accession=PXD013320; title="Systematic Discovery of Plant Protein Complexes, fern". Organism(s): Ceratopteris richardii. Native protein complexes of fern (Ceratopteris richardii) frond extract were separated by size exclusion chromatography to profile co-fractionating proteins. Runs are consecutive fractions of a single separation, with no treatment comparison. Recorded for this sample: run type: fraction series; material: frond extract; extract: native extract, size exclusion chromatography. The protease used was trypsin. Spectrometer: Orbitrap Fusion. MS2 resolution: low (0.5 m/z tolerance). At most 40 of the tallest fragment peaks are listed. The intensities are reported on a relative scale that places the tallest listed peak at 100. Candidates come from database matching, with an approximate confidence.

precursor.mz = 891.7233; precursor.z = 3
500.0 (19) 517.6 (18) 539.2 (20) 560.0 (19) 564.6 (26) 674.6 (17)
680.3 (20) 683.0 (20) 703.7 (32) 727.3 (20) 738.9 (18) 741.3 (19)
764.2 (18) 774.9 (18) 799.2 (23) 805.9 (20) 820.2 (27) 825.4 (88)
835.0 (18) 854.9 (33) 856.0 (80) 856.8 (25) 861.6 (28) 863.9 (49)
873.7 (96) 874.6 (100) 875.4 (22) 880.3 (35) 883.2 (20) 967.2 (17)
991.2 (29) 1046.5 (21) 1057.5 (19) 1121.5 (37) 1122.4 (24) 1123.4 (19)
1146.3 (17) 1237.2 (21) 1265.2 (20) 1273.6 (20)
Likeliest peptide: (ac)-ASPHEEPADTSLSSTDDAYSASGAHK (confidence 0.90)
Theoretical neutral mass: 2672.1474 Da | Error: +0.2 ppm | Bonds covered: 6 of 25 | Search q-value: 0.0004
Matched peaks: 1121.5 is y_11 | 799.2 is y_16^2+ | 991.2 is y_20^2+ | 1237.2 is y_24^2+ | 861.6 is b_8 | 539.2 is b_10^2+ | 683.0 is b_13^2+ | 883.2 is b_17-18^2+ | 825.4 is y_24^3+ or b_16-18^2+ | 1122.4 is y_11 isotope